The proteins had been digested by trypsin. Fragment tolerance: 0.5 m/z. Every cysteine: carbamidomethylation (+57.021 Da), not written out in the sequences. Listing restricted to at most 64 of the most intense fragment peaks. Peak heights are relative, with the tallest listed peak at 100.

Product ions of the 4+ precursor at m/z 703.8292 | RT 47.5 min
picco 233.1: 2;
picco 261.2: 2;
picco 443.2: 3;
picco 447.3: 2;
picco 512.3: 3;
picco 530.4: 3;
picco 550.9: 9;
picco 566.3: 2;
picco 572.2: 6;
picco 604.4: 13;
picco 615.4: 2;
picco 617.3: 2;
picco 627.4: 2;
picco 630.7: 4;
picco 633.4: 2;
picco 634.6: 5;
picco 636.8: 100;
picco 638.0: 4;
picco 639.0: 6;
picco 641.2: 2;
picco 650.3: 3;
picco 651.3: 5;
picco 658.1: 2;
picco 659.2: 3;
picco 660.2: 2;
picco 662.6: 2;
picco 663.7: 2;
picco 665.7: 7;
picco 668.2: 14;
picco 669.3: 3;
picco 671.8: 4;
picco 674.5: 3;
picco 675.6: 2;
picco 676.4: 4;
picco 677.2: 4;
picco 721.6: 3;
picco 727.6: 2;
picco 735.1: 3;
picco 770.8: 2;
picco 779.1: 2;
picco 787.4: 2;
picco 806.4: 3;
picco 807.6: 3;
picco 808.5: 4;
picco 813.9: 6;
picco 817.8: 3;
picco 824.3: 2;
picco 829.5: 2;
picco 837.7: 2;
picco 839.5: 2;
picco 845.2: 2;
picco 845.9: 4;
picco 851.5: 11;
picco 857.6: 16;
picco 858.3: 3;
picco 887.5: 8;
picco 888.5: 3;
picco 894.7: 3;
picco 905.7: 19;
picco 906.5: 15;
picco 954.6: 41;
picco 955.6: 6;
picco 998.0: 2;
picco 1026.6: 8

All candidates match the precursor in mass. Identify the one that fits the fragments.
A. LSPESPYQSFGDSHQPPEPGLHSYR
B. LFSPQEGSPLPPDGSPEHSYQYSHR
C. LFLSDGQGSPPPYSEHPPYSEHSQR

(C)
Match counts for b and y ions: 7 for A, 3 for B and 18 for C.

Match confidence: 99%
Peak identities: 550.9: y_9^2 | 857.6: y_14^2 | 604.4: y_15^3 | 954.6: y_16^2 | 636.8: y_16^3 | 998.0: y_17^2 | 851.5: y_23^3 | 261.2: b_2 | 633.4: b_6 | 443.2: b_4-H2O | 887.5: b_9-H2O | 233.1: a_2 | 905.7: b_17^2 or y_15^2 | 1026.6: y_18^2 or b_19-H2O^2 | 888.5: b_9-H2O+i